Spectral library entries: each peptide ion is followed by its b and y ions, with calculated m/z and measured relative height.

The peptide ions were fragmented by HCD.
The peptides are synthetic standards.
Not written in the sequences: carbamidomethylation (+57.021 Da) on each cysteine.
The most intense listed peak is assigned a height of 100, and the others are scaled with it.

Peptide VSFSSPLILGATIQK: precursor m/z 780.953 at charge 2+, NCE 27
147.113,5 [y1] 187.108,7 [b2] 275.171,4 [y2] 334.176,4 [b3] 388.255,2 [y3] 421.208,6 [b4] 489.303,7 [y4] 508.240,6 [b5]
527.337,13 [y10++] 560.340,5 [y5] 570.853,6 [y11++] 617.362,29 [y6] 687.903,5 [y13++] 718.377,2 [b7] 730.446,33 [y7] 831.461,3 [b8]
843.530,15 [y8] 944.545,2 [b9] 956.614,6 [y9] 1053.667,100 [y10] 1140.699,24 [y11] 1227.731,22 [y12] 1374.799,7 [y13] 1461.831,2 [y14]

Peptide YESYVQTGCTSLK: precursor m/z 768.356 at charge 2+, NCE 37
147.113,20 [y1] 260.197,13 [y2] 293.113,100 [b2] 347.229,24 [y3] 380.145,48 [b3] 448.277,23 [y4] 543.209,1 [b4] 608.307,13 [y5]
665.329,42 [y6] 766.376,51 [y7] 894.435,26 [y8] 993.503,25 [y9] 1156.567,8 [y10] 1243.599,15 [y11] 1372.641,1 [y12]

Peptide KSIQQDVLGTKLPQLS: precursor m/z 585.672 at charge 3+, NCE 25
106.050,11 [y1] 219.134,22 [y2] 329.218,2 [b3] 350.685,12 [b6++] 400.219,13 [b7++] 422.250,1 [y8++] 444.245,11 [y4] 456.761,6 [b8++]
457.277,5 [b4] 478.792,2 [y9++] 485.272,2 [b9++] 535.796,1 [b10++] 557.329,5 [y5] 585.336,25 [b5] 599.843,2 [b11++] 656.385,17 [b12++]
685.424,3 [y6] 700.362,25 [b6] 704.912,7 [b13++] 768.941,100 [b14++] 786.472,5 [y7] 799.431,43 [b7] 825.483,16 [b15++] 843.493,29 [y8]
912.515,6 [b8] 956.578,9 [y9] 969.536,1 [b9] 1070.584,3 [b10]

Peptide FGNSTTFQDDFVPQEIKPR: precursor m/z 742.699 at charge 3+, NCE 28
175.119,3 [y1] 205.097,10 [b2] 272.172,10 [y2] 319.140,8 [b3] 385.730,2 [y6++] 400.267,7 [y3] 406.172,4 [b4] 434.256,65 [y7++]
483.790,5 [y8++] 507.220,2 [b5] 513.351,7 [y4] 557.324,2 [y9++] 608.267,2 [b6] 614.838,2 [y10++] 642.393,10 [y5] 672.351,5 [y11++]
736.381,10 [y12++] 755.336,2 [b7] 770.452,6 [y6] 809.915,14 [y13++] 860.439,19 [y14++] 867.505,100 [y7] 883.394,1 [b8] 910.963,11 [y15++]
954.479,12 [y16++] 966.573,6 [y8] 1011.500,6 [y17++] 1040.011,7 [y18++] 1113.641,2 [y9] 1228.668,2 [y10] 1260.517,4 [b11] 1343.695,4 [y11]
1359.585,2 [b12]

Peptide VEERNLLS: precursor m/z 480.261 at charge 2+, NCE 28
106.050,11 [y1] 219.134,9 [y2] 229.118,12 [b2] 314.656,5 [b5++] 371.198,17 [b6++] 427.740,1 [b7++] 514.262,3 [b4] 602.362,3 [y5]
628.305,25 [b5] 731.405,24 [y6] 741.389,100 [b6] 854.473,16 [b7] 860.447,16 [y7]

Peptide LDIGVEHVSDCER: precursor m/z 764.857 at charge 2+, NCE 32
175.119,18 [y1] 229.118,20 [b2] 399.224,11 [b4] 451.693,15 [y7++] 464.192,22 [y3] 516.214,6 [y8++] 565.748,6 [y9++] 594.259,24 [y10++]
650.801,39 [y11++] 666.251,41 [y5] 708.315,9 [y12++] 764.394,100 [b7] 902.378,40 [y7] 1031.421,40 [y8] 1130.490,10 [y9] 1187.511,21 [y10]

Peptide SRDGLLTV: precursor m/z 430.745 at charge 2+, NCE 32
118.086,38 [y1] 219.134,61 [y2] 244.140,4 [b2] 359.167,4 [b3] 372.206,11 [b7++] 416.189,10 [b4] 529.273,85 [b5] 642.357,100 [b6]
743.405,24 [b7]

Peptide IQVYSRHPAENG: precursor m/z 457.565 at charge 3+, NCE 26
190.082,14 [y2] 242.150,75 [b2] 319.125,6 [y3] 341.218,6 [b3] 442.741,23 [b7++] 487.215,27 [y5] 491.267,6 [b8++] 515.739,17 [y9++]
526.785,36 [b9++] 565.273,100 [y10++] 591.314,91 [b5] 629.302,73 [y11++] 648.328,28 [b11++] 747.415,8 [b6] 867.407,11 [y8] 884.474,25 [b7]
1030.470,14 [y9]

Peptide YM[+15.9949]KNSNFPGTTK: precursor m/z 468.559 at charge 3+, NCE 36
147.113,16 [y1] 248.160,25 [y2] 252.145,19 [y5++] 311.106,9 [b2] 320.642,3 [b5++] 349.208,13 [y3] 406.230,32 [y4] 439.201,2 [b3]
503.282,100 [y5] 553.244,5 [b4] 640.276,8 [b5] 650.351,10 [y6] 754.319,4 [b6] 851.426,2 [y8] 965.469,3 [y9]

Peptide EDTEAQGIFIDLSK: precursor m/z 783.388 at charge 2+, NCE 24
147.113,4 [y1] 234.145,16 [y2] 245.077,9 [b2] 346.124,11 [b3] 347.229,9 [y3] 462.256,32 [y4] 475.167,13 [b4] 510.790,1 [y9++]
546.204,17 [b5] 546.308,3 [y10++] 575.340,15 [y5] 610.830,2 [y11++] 661.354,11 [y12++] 674.263,15 [b6] 722.408,73 [y6] 731.284,6 [b7]
835.492,14 [y7] 844.368,11 [b8] 892.514,100 [y8] 991.437,5 [b9] 1020.572,49 [y9] 1091.609,51 [y10] 1104.521,4 [b10] 1219.548,1 [b11]
1220.652,10 [y11] 1321.700,5 [y12] 1332.632,2 [b12]